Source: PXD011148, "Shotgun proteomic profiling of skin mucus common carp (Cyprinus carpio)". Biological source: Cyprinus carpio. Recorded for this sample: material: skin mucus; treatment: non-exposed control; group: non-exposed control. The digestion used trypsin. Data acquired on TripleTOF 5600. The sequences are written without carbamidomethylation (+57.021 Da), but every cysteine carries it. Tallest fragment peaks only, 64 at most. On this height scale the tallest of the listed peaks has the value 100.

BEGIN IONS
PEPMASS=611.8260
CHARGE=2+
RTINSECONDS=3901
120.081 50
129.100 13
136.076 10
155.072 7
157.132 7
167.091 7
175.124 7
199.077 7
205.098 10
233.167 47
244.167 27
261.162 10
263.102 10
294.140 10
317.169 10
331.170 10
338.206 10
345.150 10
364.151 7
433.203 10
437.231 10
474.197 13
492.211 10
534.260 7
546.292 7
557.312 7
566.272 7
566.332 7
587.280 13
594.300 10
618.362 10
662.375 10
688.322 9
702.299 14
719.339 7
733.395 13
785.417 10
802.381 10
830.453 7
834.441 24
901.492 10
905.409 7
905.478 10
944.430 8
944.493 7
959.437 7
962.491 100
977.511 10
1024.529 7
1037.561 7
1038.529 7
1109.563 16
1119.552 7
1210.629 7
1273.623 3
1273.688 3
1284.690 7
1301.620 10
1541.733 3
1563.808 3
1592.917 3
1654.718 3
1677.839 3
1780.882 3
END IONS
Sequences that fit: {"LFGATDFLNPK": "likely", "IFGATDFLNPK": "long shot"}
Neutral mass: 1221.637 Da
Annotation (best match):
- y2, 244.167
- y5, 618.362
- y6, 733.395
- y7, 834.441
- y8, 905.478
- y9, 962.491
- y10, 1109.563
- b2, 261.162
- y9-H2O, 944.493
- y10-H2O++, 546.292
- b6-H2O, 587.280
- a2, 233.167
- int. FG, 205.098
- int. DF, 263.102
- int. TDF, 364.151
- F immonium, 120.081